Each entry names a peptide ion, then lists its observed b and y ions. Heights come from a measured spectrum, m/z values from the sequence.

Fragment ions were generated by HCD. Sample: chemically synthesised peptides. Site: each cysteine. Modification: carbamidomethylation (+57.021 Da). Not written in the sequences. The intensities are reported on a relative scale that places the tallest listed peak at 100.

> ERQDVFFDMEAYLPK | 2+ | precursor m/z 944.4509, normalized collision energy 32
147.1128	10	y1
244.1656	100	y2
357.2496	11	y3
519.2380	6	b8^2+
529.2365	13	b4
584.7582	4	b9^2+
628.3049	6	b5
649.2795	20	b10^2+
684.7981	15	b11^2+
775.3734	4	b6
879.9296	4	y14^2+
922.4418	6	b7
1037.4686	24	b8
1168.5092	4	b9
1297.5518	6	b10
1368.5889	26	b11
1531.6522	18	b12
1644.7363	38	b13

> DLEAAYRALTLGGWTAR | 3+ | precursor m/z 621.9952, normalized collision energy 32
175.1190	6	y1
229.1183	35	b2
246.1561	2	y2
267.1452	1	y4^2+
347.2037	6	y3
358.1609	15	b3
380.7086	2	y7^2+
410.2034	2	b7^2+
429.1980	6	b4
445.7220	1	b8^2+
500.2351	2	b5
533.2831	6	y4
552.7878	1	b10^2+
590.3045	14	y5
601.3436	5	y11^2+
647.3260	56	y6
682.8753	22	y12^2+
718.3939	43	y13^2+
753.9124	84	y14^2+
760.4100	16	y7
809.9149	12	b15^2+
818.4337	100	y15^2+
861.4577	15	y8
890.4366	8	b8
974.5418	3	y9
1003.5208	5	b9
1045.5789	3	y10
1104.5684	7	b10

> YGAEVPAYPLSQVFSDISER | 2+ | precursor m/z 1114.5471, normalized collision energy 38
175.1190	28	y1
221.0921	56	b2
292.1292	53	b3
304.1616	10	y2
391.1936	16	y3
421.1718	47	b4
504.2776	75	y4
520.2402	6	b5
619.3046	8	y5
688.3301	2	b7
689.3541	3	y12^2+
706.3366	13	y6
770.8857	3	y13^2+
853.4050	28	y7
952.4734	19	y8
1080.5320	9	y9
1167.5641	25	y10
1280.6481	9	y11
1377.7009	100	y12
1540.7642	10	y13
1611.8013	6	y14
1708.8541	45	y15

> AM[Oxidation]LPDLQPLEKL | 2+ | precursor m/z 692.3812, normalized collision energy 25
219.0798	94	b2
260.1969	15	y2
332.1638	54	b3
389.2395	5	y3
502.3235	1	y4
526.8030	13	y9^2+
544.2436	2	b5
583.3450	28	y10^2+
599.3763	45	y5
656.8627	2	y11^2+
657.3276	7	b6
727.4349	4	y6
785.3862	20	b7
840.5189	5	y7
955.5459	4	y8
995.5230	3	b9
1052.5986	100	y9
1124.5657	8	b10
1165.6827	25	y10

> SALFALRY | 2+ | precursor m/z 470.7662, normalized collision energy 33
159.0764	24	b2
182.0812	1	y1
272.1605	12	b3
335.1896	1	y5^2+
338.1823	4	y2
451.2664	14	y3
522.3035	65	y4
669.3719	100	y5
782.4559	36	y6
853.4930	2	y7

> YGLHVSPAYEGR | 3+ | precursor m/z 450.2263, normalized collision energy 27
175.1190	4	y1
221.0921	3	b2
232.1404	32	y2
262.6268	13	y4^2+
285.6554	2	b5^2+
329.1714	11	b6^2+
334.1761	1	b3
346.6718	31	y6^2+
361.1830	52	y3
377.6978	20	b7^2+
390.1878	4	y7^2+
413.2163	4	b8^2+
471.2350	12	b4
508.2514	7	y9^2+
524.2463	100	y4
564.7935	2	y10^2+
570.3035	12	b5
593.3042	18	y11^2+
595.2834	35	y5
657.3355	36	b6
692.3362	31	y6
779.3682	12	y7
825.4254	27	b8
878.4366	6	y8
988.4887	3	b9

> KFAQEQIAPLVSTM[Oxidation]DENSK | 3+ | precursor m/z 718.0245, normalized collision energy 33
147.1128	9	y1
234.1448	9	y2
276.1707	1	b2
302.6581	6	b5^2+
347.2078	3	b3
348.1878	12	y3
366.6874	16	b6^2+
370.1500	2	y6^2+
420.6738	7	y7^2+
423.2294	9	b7^2+
458.7480	9	b8^2+
464.1898	2	y8^2+
475.2664	7	b4
477.2303	17	y4
507.2744	15	b9^2+
513.7241	2	y9^2+
563.8164	2	b10^2+
592.2573	23	y5
604.3090	16	b5
618.7925	25	y11^2+
654.3110	2	y12^2+
732.3675	74	b6
739.2927	26	y6
840.3404	27	y7
845.4516	48	b7
916.4887	100	b8
927.3724	89	y8
1003.4804	2	b18^2+
1026.4408	44	y9
1126.6255	28	b10
1139.5249	10	y10
1225.6940	3	b11
1236.5776	42	y11